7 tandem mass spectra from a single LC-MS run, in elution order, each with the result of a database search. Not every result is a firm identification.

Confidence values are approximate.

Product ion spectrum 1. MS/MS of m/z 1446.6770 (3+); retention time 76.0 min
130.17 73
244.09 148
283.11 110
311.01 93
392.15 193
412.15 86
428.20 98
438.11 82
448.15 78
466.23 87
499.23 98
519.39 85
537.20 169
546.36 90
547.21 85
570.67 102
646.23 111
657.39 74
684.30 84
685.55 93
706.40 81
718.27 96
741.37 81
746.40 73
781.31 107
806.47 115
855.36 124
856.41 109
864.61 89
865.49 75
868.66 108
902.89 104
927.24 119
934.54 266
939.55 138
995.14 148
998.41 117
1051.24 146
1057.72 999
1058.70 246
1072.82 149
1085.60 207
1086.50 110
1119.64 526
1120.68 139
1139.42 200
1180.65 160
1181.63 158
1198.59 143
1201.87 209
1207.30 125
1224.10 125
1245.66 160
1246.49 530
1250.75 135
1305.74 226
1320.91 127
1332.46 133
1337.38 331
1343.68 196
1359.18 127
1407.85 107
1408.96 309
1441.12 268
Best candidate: EGAAHAFAQYNMDQFTPVKIEGYDDQVLITEHGDLGNSR with an M+1 precursor
Posterior probability: 65%
Also possible: EGAAHAFAQYNMDQFTPVKIEGYDDQ[+0.9840]VLITEHGDLGNSR [10%]; EGAAHAFAQYNMDQ[+0.9840]FTPVKIEGYDDQVLITEHGDLGNSR [5%]; another sequence or form [20%]
Matched peaks under the best match:
130.17 73 unknown
244.09 148 y2-H2O+
283.11 110 unknown
311.01 93 unknown
392.15 193 unknown
412.15 86 unknown
428.20 98 y8++
438.11 82 unknown
448.15 78 b5-H2O+
466.23 87 b5+
499.23 98 unknown
519.39 85 unknown
537.20 169 b6+
546.36 90 y5+
547.21 85 unknown
570.67 102 unknown
646.23 111 b12++
657.39 74 unknown
684.30 84 b7+
685.55 93 unknown
706.40 81 unknown
718.27 96 y7+
741.37 81 unknown
746.40 73 unknown
781.31 107 unknown
806.47 115 unknown
855.36 124 y8+
856.41 109 unknown
864.61 89 unknown
865.49 75 unknown
868.66 108 unknown
902.89 104 unknown
927.24 119 unknown
934.54 266 unknown
939.55 138 unknown
995.14 148 y18++
998.41 117 unknown
1051.24 146 unknown
1057.72 999 unknown
1058.70 246 unknown
1072.82 149 unknown
1085.60 207 y10+
1086.50 110 y10+ iso1
1119.64 526 unknown
1120.68 139 unknown
1139.42 200 unknown
1180.65 160 unknown
1181.63 158 unknown
1198.59 143 y11+
1201.87 209 unknown
1207.30 125 unknown
1224.10 125 unknown
1245.66 160 unknown
1246.49 530 unknown
1250.75 135 unknown
1305.74 226 unknown
1320.91 127 unknown
1332.46 133 unknown
1337.38 331 y35+++
1343.68 196 unknown
1359.18 127 unknown
1407.85 107 unknown
1408.96 309 unknown
1441.12 268 unknown

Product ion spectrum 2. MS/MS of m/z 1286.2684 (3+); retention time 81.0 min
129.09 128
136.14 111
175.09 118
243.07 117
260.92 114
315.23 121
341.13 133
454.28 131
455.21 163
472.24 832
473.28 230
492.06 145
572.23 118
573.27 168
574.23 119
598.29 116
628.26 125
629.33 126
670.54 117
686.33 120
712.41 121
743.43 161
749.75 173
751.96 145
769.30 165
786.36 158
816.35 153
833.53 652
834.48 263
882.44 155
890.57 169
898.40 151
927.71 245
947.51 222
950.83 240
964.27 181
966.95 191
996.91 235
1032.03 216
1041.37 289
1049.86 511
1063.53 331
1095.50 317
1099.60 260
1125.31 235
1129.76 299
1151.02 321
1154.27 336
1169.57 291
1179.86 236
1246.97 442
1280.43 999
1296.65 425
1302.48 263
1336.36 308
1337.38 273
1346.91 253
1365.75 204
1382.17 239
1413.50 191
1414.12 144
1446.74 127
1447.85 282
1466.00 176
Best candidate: TDSTGTHSLYTTYKDYEIMFHVSTMLPYTPN[+0.9840]NK
Posterior probability: 15%
Also possible: TDSTGTHSLYTTYKDYEIMFHVSTMLPYTPNNK with an M+1 precursor [10%]; another sequence or form [75%]
Matched peaks under the best match:
129.09 128 y1-H2O+
136.14 111 imm Y
175.09 118 unknown
243.07 117 unknown
260.92 114 unknown
315.23 121 unknown
341.13 133 unknown
454.28 131 unknown
455.21 163 y4-H2O+
472.24 832 unknown
473.28 230 unknown
492.06 145 unknown
572.23 118 unknown
573.27 168 unknown
574.23 119 unknown
598.29 116 unknown
628.26 125 unknown
629.33 126 unknown
670.54 117 unknown
686.33 120 unknown
712.41 121 unknown
743.43 161 unknown
749.75 173 unknown
751.96 145 y13++
769.30 165 b8-H2O+
786.36 158 unknown
816.35 153 y7-H2O+
833.53 652 unknown
834.48 263 unknown
882.44 155 b9-H2O+
890.57 169 unknown
898.40 151 unknown
927.71 245 unknown
947.51 222 y8+
950.83 240 unknown
964.27 181 unknown
966.95 191 unknown
996.91 235 unknown
1032.03 216 unknown
1041.37 289 unknown
1049.86 511 unknown
1063.53 331 b10+
1095.50 317 b28+++ or b19-H2O++
1099.60 260 unknown
1125.31 235 unknown
1129.76 299 unknown
1151.02 321 y19++
1154.27 336 unknown
1169.57 291 unknown
1179.86 236 unknown
1246.97 442 b21++
1280.43 999 precursor-H2O+++
1296.65 425 unknown
1302.48 263 unknown
1336.36 308 unknown
1337.38 273 unknown
1346.91 253 unknown
1365.75 204 y12+
1382.17 239 unknown
1413.50 191 unknown
1414.12 144 unknown
1446.74 127 b25-H2O++
1447.85 282 unknown
1466.00 176 unknown

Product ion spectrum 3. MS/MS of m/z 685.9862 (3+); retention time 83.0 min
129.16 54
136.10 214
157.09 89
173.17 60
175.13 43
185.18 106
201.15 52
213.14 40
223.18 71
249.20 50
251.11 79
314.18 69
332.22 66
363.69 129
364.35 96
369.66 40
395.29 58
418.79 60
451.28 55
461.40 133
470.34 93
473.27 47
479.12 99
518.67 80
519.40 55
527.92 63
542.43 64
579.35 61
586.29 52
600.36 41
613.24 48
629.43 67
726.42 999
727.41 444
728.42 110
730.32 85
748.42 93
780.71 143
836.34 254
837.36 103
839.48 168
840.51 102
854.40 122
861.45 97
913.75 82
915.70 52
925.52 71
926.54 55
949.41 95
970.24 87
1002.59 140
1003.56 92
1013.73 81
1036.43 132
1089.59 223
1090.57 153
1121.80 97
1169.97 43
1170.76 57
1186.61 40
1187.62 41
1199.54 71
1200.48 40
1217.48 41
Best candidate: SDSRS[+79.9663]PGSISYLPSFFTK
Posterior probability: 70%
Also possible: S[+79.9663]DSRSPGSISYLPSFFTK [15%]; SDS[+79.9663]RSPGSISYLPSFFTK [10%]
From protein: Nuclear receptor corepressor 1 (Ncor1, Q60974)
Matched peaks under the best match:
129.16 54 y1-H2O+
136.10 214 imm Y
157.09 89 unknown
173.17 60 unknown
175.13 43 a2+
185.18 106 b2-H2O+
201.15 52 unknown
213.14 40 unknown
223.18 71 unknown
249.20 50 unknown
251.11 79 unknown
314.18 69 unknown
332.22 66 unknown
363.69 129 y6++
364.35 96 unknown
369.66 40 unknown
395.29 58 y3+
418.79 60 unknown
451.28 55 unknown
461.40 133 unknown
470.34 93 unknown
473.27 47 unknown
479.12 99 b10-H3PO4++
518.67 80 unknown
519.40 55 unknown
527.92 63 b10++
542.43 64 y4+
579.35 61 unknown
586.29 52 unknown
600.36 41 b11-H2O++
613.24 48 b5+
629.43 67 y5+
726.42 999 y6+
727.41 444 y6+ iso1
728.42 110 unknown
730.32 85 unknown
748.42 93 unknown
780.71 143 unknown
836.34 254 b8-H2O+
837.36 103 unknown
839.48 168 y7+
840.51 102 y7+ iso1
854.40 122 b8+
861.45 97 unknown
913.75 82 unknown
915.70 52 unknown
925.52 71 unknown
926.54 55 unknown
949.41 95 b9-H2O+
970.24 87 unknown
1002.59 140 y8+
1003.56 92 y8+ iso1
1013.73 81 unknown
1036.43 132 b10-H2O+
1089.59 223 y9+
1090.57 153 y9+ iso1
1121.80 97 unknown
1169.97 43 unknown
1170.76 57 unknown
1186.61 40 unknown
1187.62 41 unknown
1199.54 71 b11-H2O+
1200.48 40 unknown
1217.48 41 b11+

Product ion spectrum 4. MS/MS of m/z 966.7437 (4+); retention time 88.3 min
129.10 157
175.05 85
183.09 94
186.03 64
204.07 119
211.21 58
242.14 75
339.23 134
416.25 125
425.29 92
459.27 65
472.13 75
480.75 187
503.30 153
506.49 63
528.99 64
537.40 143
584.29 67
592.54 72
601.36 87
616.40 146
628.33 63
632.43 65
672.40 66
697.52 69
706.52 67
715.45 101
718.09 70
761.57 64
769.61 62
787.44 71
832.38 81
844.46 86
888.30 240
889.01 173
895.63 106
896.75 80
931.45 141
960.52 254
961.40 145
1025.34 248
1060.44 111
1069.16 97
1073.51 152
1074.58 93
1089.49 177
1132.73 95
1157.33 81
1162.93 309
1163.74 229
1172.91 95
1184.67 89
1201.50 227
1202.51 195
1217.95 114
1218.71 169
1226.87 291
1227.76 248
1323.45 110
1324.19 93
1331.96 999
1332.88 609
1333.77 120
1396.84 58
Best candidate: KMTQNDNQLQPIQFQYQDNIKNLESEVLSLQR with an M+1 precursor
Posterior probability: 80%
Also possible: KMTQNDNQLQPIQFQYQDNIKN[+0.9840]LESEVLSLQR [5%]; KMTQNDNQLQPIQFQYQDN[+0.9840]IKNLESEVLSLQR [5%]
From protein: Chromosome-associated kinesin KIF4 (Kif4, P33174)
Matched peaks under the best match:
129.10 157 unknown
175.05 85 y1+
183.09 94 unknown
186.03 64 unknown
204.07 119 unknown
211.21 58 unknown
242.14 75 b2-H2O+
339.23 134 unknown
416.25 125 y3+
425.29 92 unknown
459.27 65 unknown
472.13 75 b4-NH3+
480.75 187 b8++
503.30 153 y4+
506.49 63 unknown
528.99 64 unknown
537.40 143 b9++
584.29 67 unknown
592.54 72 unknown
601.36 87 b10++
616.40 146 y5+
628.33 63 unknown
632.43 65 unknown
672.40 66 unknown
697.52 69 y6-H2O+
706.52 67 b12++
715.45 101 y6+
718.09 70 unknown
761.57 64 unknown
769.61 62 unknown
787.44 71 unknown
832.38 81 b7+
844.46 86 y7+
888.30 240 y22+++
889.01 173 unknown
895.63 106 unknown
896.75 80 unknown
931.45 141 y8+
960.52 254 b8+
961.40 145 b8+ iso1
1025.34 248 y17++
1060.44 111 y9+
1069.16 97 unknown
1073.51 152 b9+
1074.58 93 b9+ iso1
1089.49 177 y18++
1132.73 95 unknown
1157.33 81 unknown
1162.93 309 y19++
1163.74 229 unknown
1172.91 95 unknown
1184.67 89 unknown
1201.50 227 b10+
1202.51 195 b10+ iso1
1217.95 114 unknown
1218.71 169 unknown
1226.87 291 y20++
1227.76 248 unknown
1323.45 110 unknown
1324.19 93 unknown
1331.96 999 y22++
1332.88 609 unknown
1333.77 120 unknown
1396.84 58 unknown

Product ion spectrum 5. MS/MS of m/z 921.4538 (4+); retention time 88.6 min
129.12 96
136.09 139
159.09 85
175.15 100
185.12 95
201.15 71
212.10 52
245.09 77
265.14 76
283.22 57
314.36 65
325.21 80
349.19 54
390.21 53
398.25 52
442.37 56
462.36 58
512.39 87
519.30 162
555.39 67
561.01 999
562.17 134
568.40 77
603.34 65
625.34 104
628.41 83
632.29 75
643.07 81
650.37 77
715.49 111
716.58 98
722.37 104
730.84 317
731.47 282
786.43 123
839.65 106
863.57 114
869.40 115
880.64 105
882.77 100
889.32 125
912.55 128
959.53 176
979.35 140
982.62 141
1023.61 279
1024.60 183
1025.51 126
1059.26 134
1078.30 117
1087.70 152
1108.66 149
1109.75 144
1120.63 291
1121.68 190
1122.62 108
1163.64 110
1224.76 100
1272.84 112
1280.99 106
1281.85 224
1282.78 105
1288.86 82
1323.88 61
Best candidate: EYDELAETQGKLEEKLQELEANPPSDVYLSSR with an M+2 precursor
Posterior probability: 90%
Cleavages seen: 8 of 31
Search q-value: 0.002
From protein: Lysine-specific histone demethylase 1A (Kdm1a, Q6ZQ88)
Matched peaks:
129.12 96 unknown
136.09 139 imm Y
159.09 85 unknown
175.15 100 y1+
185.12 95 unknown
201.15 71 unknown
212.10 52 unknown
245.09 77 y2-NH3+
265.14 76 a2+
283.22 57 unknown
314.36 65 unknown
325.21 80 unknown
349.19 54 y3+
390.21 53 b3-H2O+
398.25 52 unknown
442.37 56 unknown
462.36 58 y4+
512.39 87 y9++
519.30 162 b4-H2O+
555.39 67 unknown
561.01 999 y10++
562.17 134 unknown
568.40 77 unknown
603.34 65 unknown
625.34 104 y5+
628.41 83 unknown
632.29 75 b5-H2O+
643.07 81 unknown
650.37 77 b5+
715.49 111 unknown
716.58 98 unknown
722.37 104 unknown
730.84 317 unknown
731.47 282 unknown
786.43 123 unknown
839.65 106 unknown
863.57 114 unknown
869.40 115 unknown
880.64 105 unknown
882.77 100 b15++
889.32 125 unknown
912.55 128 unknown
959.53 176 y17++
979.35 140 unknown
982.62 141 unknown
1023.61 279 y9+ or y18++
1024.60 183 unknown
1025.51 126 unknown
1059.26 134 unknown
1078.30 117 unknown
1087.70 152 unknown
1108.66 149 unknown
1109.75 144 unknown
1120.63 291 y10+
1121.68 190 y10+ iso1
1122.62 108 unknown
1163.64 110 unknown
1224.76 100 unknown
1272.84 112 unknown
1280.99 106 b22++
1281.85 224 unknown
1282.78 105 unknown
1288.86 82 unknown
1323.88 61 unknown

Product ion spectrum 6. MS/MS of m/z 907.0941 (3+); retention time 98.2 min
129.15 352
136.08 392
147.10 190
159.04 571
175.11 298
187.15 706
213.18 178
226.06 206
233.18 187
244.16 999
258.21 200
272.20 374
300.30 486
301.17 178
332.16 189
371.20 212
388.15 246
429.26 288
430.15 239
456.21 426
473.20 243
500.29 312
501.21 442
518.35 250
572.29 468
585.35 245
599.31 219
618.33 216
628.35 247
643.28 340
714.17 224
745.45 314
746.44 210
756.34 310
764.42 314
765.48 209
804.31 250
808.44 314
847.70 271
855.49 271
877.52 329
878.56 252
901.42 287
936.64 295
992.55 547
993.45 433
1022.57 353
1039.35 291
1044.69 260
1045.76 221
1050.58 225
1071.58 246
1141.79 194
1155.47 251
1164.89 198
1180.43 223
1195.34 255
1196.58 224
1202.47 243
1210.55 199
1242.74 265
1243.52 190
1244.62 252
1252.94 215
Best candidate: SVLFAVGSALVNCTNSYDYEEPDPK with an M+1 precursor
Posterior probability: 98%
Cleavages seen: 13 of 24
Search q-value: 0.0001
From protein: Protein unc-45 homolog A (Unc45a, Q99KD5)
Matched peaks:
129.15 352 y1-H2O+
136.08 392 imm Y
147.10 190 y1+
159.04 571 a2+
175.11 298 unknown
187.15 706 b2+
213.18 178 unknown
226.06 206 unknown
233.18 187 unknown
244.16 999 y2+
258.21 200 unknown
272.20 374 a3+
300.30 486 b3+
301.17 178 unknown
332.16 189 unknown
371.20 212 unknown
388.15 246 unknown
429.26 288 b4-H2O+
430.15 239 unknown
456.21 426 y4+
473.20 243 unknown
500.29 312 b5-H2O+
501.21 442 unknown
518.35 250 b5+
572.29 468 unknown
585.35 245 y5+
599.31 219 unknown
618.33 216 unknown
628.35 247 unknown
643.28 340 unknown
714.17 224 y6+
745.45 314 unknown
746.44 210 unknown
756.34 310 unknown
764.42 314 unknown
765.48 209 unknown
804.31 250 unknown
808.44 314 unknown
847.70 271 unknown
855.49 271 unknown
877.52 329 y7+
878.56 252 unknown
901.42 287 unknown
936.64 295 unknown
992.55 547 y8+
993.45 433 y8+ iso1
1022.57 353 unknown
1039.35 291 unknown
1044.69 260 b11+
1045.76 221 unknown
1050.58 225 unknown
1071.58 246 unknown
1141.79 194 unknown
1155.47 251 y9+
1164.89 198 unknown
1180.43 223 unknown
1195.34 255 unknown
1196.58 224 unknown
1202.47 243 unknown
1210.55 199 unknown
1242.74 265 y10+
1243.52 190 unknown
1244.62 252 unknown
1252.94 215 unknown

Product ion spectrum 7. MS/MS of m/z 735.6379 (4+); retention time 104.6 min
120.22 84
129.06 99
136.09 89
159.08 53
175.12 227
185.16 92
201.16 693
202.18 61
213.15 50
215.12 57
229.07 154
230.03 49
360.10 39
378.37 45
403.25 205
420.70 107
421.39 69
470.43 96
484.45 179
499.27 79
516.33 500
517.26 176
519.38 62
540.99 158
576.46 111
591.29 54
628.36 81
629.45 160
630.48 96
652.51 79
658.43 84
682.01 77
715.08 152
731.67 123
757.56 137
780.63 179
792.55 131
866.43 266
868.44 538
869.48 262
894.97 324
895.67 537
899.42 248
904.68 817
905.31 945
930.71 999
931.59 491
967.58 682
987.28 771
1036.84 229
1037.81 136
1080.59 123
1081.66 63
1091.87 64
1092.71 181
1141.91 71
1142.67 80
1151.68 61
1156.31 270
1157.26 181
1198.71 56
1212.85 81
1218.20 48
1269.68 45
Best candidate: DIDGRTPLVLATQM[+15.9949]CRPT[-18.0106]ICQLLIDR
Posterior probability: 60%
Also possible: DIDGRTPLVLAT[-18.0106]QM[+15.9949]CRPTICQLLIDR [20%]; another sequence or form [20%]
Matched peaks under the best match:
120.22 84 unknown
129.06 99 unknown
136.09 89 unknown
159.08 53 unknown
175.12 227 y1+
185.16 92 unknown
201.16 693 a2+
202.18 61 unknown
213.15 50 unknown
215.12 57 unknown
229.07 154 b2+
230.03 49 unknown
360.10 39 unknown
378.37 45 b7++
403.25 205 y3+
420.70 107 unknown
421.39 69 unknown
470.43 96 unknown
484.45 179 b9++
499.27 79 y4-NH3+
516.33 500 y4+
517.26 176 y4+ iso1
519.38 62 unknown
540.99 158 b10++
576.46 111 b11++
591.29 54 unknown
628.36 81 unknown
629.45 160 y5+
630.48 96 unknown
652.51 79 unknown
658.43 84 b6+
682.01 77 b13-H2O++
715.08 152 unknown
731.67 123 unknown
757.56 137 y6+
780.63 179 y13++
792.55 131 unknown
866.43 266 y23+++
868.44 538 b8+
869.48 262 b8+ iso1
894.97 324 y15++
895.67 537 unknown
899.42 248 unknown
904.68 817 y24+++
905.31 945 unknown
930.71 999 y16++
931.59 491 unknown
967.58 682 b9+
987.28 771 y17++
1036.84 229 y18++
1037.81 136 unknown
1080.59 123 b10+
1081.66 63 b10+ iso1
1091.87 64 unknown
1092.71 181 unknown
1141.91 71 y20++
1142.67 80 unknown
1151.68 61 b11+
1156.31 270 b21++
1157.26 181 unknown
1198.71 56 unknown
1212.85 81 b22++
1218.20 48 unknown
1269.68 45 unknown

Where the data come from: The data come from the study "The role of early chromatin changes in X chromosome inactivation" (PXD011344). The sample material stems from Mus musculus. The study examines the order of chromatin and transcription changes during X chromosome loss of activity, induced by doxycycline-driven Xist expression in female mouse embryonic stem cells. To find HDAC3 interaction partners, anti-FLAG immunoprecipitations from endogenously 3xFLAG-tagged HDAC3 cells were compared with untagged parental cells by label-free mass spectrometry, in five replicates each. Recorded for this sample: strain: TX1072 female embryonic stem cell line or derived clone; material: embryonic stem cell nuclear extract; extract: anti-FLAG immunoprecipitation, on-bead digest. Digestion of the proteins employed trypsin. Fragmentation was carried out by HCD, with Orbitrap Fusion as the instrument. MS2 resolution: low (0.5 m/z tolerance).